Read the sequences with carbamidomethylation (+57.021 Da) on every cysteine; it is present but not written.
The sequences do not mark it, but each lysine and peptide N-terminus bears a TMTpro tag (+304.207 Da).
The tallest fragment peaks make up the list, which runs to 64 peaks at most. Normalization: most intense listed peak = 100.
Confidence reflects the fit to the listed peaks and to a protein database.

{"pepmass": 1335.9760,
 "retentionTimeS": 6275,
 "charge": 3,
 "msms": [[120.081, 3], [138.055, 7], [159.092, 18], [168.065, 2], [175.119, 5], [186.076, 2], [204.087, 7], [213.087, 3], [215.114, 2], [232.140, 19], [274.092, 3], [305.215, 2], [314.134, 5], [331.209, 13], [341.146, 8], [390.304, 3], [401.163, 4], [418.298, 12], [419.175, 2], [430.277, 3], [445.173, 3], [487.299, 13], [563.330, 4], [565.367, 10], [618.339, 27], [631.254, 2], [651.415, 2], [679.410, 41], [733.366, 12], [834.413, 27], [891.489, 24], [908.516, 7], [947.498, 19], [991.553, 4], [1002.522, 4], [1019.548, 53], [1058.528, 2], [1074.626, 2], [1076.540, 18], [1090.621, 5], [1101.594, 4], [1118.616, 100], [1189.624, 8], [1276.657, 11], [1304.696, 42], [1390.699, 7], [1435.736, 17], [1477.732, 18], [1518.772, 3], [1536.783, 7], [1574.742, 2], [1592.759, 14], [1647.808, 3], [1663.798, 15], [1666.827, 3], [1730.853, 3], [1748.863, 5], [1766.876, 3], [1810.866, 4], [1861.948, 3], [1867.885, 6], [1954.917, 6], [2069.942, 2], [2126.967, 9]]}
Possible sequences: {"IFNPDQVWMTETIGDSGFADSNSLEITDMGVVGR": "99%"}
Mods: only the fixed ones
Molecular formula: C168[13C]7H270N42[15N]2O59S2
Error: -0.9 ppm
Explained intensity: 93%
Protein's organism: Rattus norvegicus
Observed mass: 4004.906 Da
Assigned peaks: imm. F 120.081; imm. W 159.092; y1 175.119; int. PD 213.087; y2-NH3 215.114; y2 232.140; tag ion 305.215; y3 331.209; int. PDQ 341.146; a1 390.304; int. WMT-H2O 401.163; b1 418.298; int. WMT 419.175; y4 430.277; y5 487.299; b2 565.367; y6 618.339; a3 651.415; b3 679.410; y7 733.366; y8 834.413; b5 891.489; y9 947.498; a6 991.553; b6-NH3 1002.522; b6 1019.548; y10-H2O 1058.528; y10 1076.540; a7 1090.621; b7-NH3 1101.594; b7 1118.616; y11 1189.624; y12 1276.657; b8 1304.696; y13 1390.699; b9 1435.736; y14 1477.732; b10-H2O 1518.772; b10 1536.783; y15-H2O 1574.742; y15 1592.759; b11-H2O 1647.808; y16 1663.798; b12-H2O 1748.863; b12 1766.876; y17 1810.866; b13-H2O 1861.948; y18 1867.885; y19 1954.917; y20 2069.942; y21 2126.967

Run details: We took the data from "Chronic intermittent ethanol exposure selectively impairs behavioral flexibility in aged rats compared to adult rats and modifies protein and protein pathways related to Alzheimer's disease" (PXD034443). The sample was obtained from Rattus norvegicus. Proteins were digested with trypsin. Instrument for these spectra: Q Exactive HF.